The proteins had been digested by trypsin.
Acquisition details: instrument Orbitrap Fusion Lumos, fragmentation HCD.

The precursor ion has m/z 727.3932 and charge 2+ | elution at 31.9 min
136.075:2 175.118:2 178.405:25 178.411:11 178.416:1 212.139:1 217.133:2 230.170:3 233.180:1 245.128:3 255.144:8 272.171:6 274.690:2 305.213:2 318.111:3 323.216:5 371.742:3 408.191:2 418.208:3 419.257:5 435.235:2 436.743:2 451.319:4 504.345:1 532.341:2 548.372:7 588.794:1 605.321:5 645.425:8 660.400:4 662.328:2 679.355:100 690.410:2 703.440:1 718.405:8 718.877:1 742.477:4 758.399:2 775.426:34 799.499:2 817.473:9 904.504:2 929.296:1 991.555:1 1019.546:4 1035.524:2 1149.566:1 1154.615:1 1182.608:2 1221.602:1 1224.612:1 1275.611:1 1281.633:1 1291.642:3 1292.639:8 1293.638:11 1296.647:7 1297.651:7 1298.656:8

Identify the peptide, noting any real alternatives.
(tmtpro)-NLQDPFYPR - 0.99

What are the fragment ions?
imm. Y at 136.075 | y1 at 175.118 | internal PF-CO at 217.133 | internal PF at 245.128 | y2-NH3 at 255.144 | y2 at 272.171 | whole tag at 305.213 | internal PFY at 408.191 | y3-NH3 at 418.208 | b1 at 419.257 | y3 at 435.235 | a2 at 504.345 | b2 at 532.341 | b3 at 660.400 | y5-NH3 at 662.328 | y5 at 679.355 | prec-NH3++ at 718.877 | b4-NH3 at 758.399 | b4 at 775.426 | a6 at 991.555 | b6 at 1019.546 | y8 at 1035.524 | a7 at 1154.615 | b7 at 1182.608

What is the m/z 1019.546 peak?
The signal at m/z 1019.546 is annotated b6: the first 6 residues (NLQDPF), charge 1+.